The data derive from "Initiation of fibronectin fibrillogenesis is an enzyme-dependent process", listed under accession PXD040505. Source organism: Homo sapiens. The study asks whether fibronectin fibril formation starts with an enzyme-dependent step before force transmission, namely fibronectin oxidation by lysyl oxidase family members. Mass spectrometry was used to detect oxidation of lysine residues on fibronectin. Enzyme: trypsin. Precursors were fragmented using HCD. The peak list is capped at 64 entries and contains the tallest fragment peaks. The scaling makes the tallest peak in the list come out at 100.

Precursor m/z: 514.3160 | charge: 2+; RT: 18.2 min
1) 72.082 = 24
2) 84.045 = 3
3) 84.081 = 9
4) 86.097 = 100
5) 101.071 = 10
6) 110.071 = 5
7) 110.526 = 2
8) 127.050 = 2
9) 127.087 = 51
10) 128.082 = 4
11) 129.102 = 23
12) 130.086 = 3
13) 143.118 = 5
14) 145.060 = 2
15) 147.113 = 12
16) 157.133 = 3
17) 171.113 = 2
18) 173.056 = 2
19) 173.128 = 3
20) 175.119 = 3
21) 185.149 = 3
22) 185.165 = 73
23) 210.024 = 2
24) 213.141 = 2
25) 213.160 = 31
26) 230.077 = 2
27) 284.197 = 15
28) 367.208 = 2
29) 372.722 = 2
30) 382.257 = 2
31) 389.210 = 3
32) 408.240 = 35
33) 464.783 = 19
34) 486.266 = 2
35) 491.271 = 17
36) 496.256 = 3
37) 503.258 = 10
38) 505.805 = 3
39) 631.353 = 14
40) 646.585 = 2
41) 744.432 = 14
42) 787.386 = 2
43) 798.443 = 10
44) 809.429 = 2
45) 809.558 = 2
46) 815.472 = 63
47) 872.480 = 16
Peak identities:
147.11	y1 +K
503.26	y4 +NNQ
631.35	y5 +K
744.43	y6 +L
372.72	y6++
815.47	y7 +A
408.24	y7++
464.78	y8++ +I
213.16	b2 +VI
284.20	b3 +A
129.10	y1-H2O
130.09	y1-NH3
798.44	y7-NH3
185.17	a2
505.81	p-NH3++
72.08	imm V
84.05	imm Q-NH3
84.08	imm K-NH3
86.10	imm L/I
101.07	imm Q
Peptide: VIALKNNQK
Conf.: almost certain
PTMs: none | Calculated mass: 1026.6186 Da | Matched intensity: 76% | Bond coverage: 6 of 8 | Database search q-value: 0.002 | Observed mass: 1026.617 Da | Order not shown by the fragments: N6-Q8